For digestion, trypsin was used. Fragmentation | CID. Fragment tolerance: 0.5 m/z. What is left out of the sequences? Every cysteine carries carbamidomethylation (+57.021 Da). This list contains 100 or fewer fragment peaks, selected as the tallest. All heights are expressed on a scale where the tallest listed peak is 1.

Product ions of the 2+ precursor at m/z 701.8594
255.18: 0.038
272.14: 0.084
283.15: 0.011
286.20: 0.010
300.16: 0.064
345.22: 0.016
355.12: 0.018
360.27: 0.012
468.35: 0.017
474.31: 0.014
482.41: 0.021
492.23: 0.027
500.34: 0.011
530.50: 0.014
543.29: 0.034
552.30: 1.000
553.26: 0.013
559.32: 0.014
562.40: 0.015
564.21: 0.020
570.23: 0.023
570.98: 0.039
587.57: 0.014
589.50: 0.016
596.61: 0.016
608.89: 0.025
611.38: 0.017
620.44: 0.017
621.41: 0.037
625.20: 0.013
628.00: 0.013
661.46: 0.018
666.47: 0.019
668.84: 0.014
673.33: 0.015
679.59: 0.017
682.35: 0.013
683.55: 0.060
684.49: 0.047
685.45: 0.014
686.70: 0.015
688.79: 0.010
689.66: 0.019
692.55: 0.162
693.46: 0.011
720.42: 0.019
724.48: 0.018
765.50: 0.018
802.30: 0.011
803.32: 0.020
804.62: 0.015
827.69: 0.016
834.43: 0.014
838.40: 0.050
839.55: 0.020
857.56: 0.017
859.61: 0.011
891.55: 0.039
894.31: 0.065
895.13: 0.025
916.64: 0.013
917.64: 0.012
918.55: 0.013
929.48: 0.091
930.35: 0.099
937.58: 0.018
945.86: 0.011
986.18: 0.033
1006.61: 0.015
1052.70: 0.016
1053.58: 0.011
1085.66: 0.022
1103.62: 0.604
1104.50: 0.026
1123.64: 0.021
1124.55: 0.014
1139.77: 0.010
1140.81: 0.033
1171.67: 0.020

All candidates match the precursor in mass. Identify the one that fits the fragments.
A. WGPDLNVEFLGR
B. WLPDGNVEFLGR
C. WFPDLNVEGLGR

B. Compare the matched b and y ions: 10 for A, 14 for B and 4 for C.

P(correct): 0.99
Peak assignments: 492.23 [y4+], 621.41 [y5+ +E], 891.55 [y8+ +GNV], 1103.62 [y10+ +PD], 552.30 [y10++], 608.89 [y11++ +L], 300.16 [b2+ +WL], 683.55 [b6+], 1171.67 [b10+], 1085.66 [y10-H2O+], 543.29 [y10-H2O++], 272.14 [a2+], 692.55 [p-H2O++], 1104.50 [y10+ M+1]